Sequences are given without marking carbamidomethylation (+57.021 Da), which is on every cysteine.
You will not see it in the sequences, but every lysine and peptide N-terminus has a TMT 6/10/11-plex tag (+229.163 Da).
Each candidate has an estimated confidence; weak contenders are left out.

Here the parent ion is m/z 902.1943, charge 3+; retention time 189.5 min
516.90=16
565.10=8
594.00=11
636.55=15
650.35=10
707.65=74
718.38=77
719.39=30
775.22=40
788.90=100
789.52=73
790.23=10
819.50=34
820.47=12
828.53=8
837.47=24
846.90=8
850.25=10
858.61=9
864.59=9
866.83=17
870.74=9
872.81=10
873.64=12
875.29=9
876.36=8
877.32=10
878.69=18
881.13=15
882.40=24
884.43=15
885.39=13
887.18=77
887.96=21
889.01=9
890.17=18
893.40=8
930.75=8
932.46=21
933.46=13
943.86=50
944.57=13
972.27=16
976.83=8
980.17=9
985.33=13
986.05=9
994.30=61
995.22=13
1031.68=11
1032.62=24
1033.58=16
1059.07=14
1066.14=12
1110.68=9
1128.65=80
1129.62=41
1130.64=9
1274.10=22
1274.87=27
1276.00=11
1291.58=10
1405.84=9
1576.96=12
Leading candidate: GIQKFPGINYPVLTPNMK, firm, 99%
Theoretical neutral mass: 2703.5754 Da
Share of listed intensity explained: 52%
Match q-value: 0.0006
Observed mass: 2703.561 Da
Order not shown by the fragments: G1-F5, P6-G7, P15-K18
Marked peaks: 718.38 [y4] | 819.50 [y5] | 932.46 [y6] | 1031.68 [y7] | 1128.65 [y8] | 1291.58 [y9] | 1405.84 [y10] | 1032.62 [b5] | 594.00 [b7++] | 650.35 [b8++] | 707.65 [b9++] | 1576.96 [b10] | 887.18 [b12++] | 943.86 [b13++] | 994.30 [b14++] | 788.90 [b10++ or y12++] | 719.39 [y4 isotope] | 820.47 [y5 isotope] | 933.46 [y6 isotope] | 1033.58 [b5 isotope]

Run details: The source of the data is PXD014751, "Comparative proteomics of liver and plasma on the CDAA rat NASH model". Sample source (organism): Rattus norvegicus. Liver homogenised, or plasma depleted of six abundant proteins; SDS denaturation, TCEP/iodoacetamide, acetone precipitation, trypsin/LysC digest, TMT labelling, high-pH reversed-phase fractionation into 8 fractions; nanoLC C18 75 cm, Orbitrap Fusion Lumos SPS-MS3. Sample conditions: strain: Han Wistar (RjHan:WI); time: 12 weeks on diet; diet: CDAA and CSAA animals mixed in one TMT plex. Digestion enzyme: trypsin. Which instrument and fragmentation? Orbitrap Fusion Lumos and CID. Fragment masses are of low resolution, good to about 0.5 m/z.